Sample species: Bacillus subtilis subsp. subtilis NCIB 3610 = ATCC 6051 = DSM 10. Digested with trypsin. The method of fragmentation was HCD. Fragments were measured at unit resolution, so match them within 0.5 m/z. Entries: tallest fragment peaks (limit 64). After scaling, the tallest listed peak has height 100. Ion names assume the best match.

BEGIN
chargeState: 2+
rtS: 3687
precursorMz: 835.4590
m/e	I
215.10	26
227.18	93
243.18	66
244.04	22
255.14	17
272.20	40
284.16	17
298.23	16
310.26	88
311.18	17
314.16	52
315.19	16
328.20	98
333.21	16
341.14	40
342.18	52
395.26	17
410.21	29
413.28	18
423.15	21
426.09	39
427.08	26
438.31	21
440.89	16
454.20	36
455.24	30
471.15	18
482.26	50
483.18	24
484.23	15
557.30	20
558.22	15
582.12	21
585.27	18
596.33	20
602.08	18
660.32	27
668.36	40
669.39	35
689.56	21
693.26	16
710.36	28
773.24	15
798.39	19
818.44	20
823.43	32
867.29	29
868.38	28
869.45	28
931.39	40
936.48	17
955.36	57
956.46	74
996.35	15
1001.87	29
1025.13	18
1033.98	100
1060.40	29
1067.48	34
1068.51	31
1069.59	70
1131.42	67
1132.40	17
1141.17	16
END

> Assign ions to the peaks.
272.20 y(2) +PR
482.26 y(4) +PL
668.36 y(5) +W
955.36 y(8) +SAE
243.18 b(3) +GAN
342.18 b(4) +V
255.14 y(2)-NH3
585.27 b(6)-NH3
215.10 a(3)
314.16 a(4)

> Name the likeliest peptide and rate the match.
GANVLFISAEWPLPR [99%]